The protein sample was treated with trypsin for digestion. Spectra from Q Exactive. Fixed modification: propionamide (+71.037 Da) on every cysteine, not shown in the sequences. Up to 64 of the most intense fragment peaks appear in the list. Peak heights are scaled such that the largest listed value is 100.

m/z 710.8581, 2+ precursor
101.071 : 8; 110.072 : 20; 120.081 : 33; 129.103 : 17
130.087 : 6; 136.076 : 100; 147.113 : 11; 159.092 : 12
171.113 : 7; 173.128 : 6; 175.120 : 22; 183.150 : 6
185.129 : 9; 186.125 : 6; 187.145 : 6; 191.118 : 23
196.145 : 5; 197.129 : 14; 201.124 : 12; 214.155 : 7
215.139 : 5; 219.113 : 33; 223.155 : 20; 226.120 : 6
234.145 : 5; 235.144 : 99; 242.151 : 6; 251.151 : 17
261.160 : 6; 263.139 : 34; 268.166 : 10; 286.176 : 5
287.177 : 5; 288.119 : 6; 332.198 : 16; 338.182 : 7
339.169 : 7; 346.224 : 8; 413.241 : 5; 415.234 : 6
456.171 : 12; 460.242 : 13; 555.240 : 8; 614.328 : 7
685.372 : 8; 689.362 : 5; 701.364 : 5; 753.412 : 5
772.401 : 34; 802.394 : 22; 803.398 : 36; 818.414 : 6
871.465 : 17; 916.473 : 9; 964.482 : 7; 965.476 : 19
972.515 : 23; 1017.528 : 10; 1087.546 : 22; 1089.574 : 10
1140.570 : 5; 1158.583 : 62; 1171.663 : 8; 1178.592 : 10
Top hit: YVADTVSALYYR
How sure: 0.99
Other contenders: none
Modified residues: none
Intensity explained: 48%
Bonds covered: 9 of 11
Order not shown by the fragments: Y1-V2, L9-Y10
Matched peaks:
ion	m/z
y(1)	175.120
y(2)	338.182
y(4)	614.328
y(5)	685.372
y(6)	772.401
y(7)	871.465
y(8)	972.515
y(9)	1087.546
y(10)	1158.583
b(2)	263.139
y(10)-H2O	1140.570
a(2)	235.144
internal VA	171.113
internal TV-CO	173.128
internal AL	185.129
internal TV	201.124
internal ADT	288.119
imm. Y	136.076